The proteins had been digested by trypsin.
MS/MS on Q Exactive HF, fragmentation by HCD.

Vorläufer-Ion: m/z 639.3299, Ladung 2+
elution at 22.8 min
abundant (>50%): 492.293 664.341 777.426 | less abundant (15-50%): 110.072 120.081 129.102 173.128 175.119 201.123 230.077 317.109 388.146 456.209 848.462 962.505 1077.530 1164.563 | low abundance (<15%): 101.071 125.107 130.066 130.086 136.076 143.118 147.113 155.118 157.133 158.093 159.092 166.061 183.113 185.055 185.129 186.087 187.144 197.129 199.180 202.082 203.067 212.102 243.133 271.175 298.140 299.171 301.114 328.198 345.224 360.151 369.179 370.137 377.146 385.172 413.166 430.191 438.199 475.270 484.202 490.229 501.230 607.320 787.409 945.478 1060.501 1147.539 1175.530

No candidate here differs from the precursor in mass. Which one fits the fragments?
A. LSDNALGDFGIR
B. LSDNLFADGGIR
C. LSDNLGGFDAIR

Final answer: A, LSDNALGDFGIR. The b and y ions that match come to 13 for A, 8 for B and 7 for C.

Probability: 0.99
Marked peaks:
mz,ion
120.081,immonium F
157.133,int AL-CO
158.093,y1-NH3
173.128,a2
175.119,y1
183.113,b2-H2O
185.055,int SD-H2O
185.129,int AL
186.087,int NA
201.123,b2
202.082,int DN-CO
203.067,int SD
230.077,int DN
271.175,y2-NH3
298.140,b3-H2O
299.171,int NAL
301.114,int DNA
317.109,int SDN
328.198,y3-NH3
345.224,y3
377.146,int GDFG
388.146,int SDNA
413.166,b4-NH3
430.191,b4
475.270,y4-NH3
484.202,b5-NH3
492.293,y4
501.230,b5
607.320,y5
664.341,y6
777.426,y7
848.462,y8
945.478,y9-NH3
962.505,y9
1060.501,y10-NH3
1077.530,y10
1147.539,y11-NH3
1164.563,y11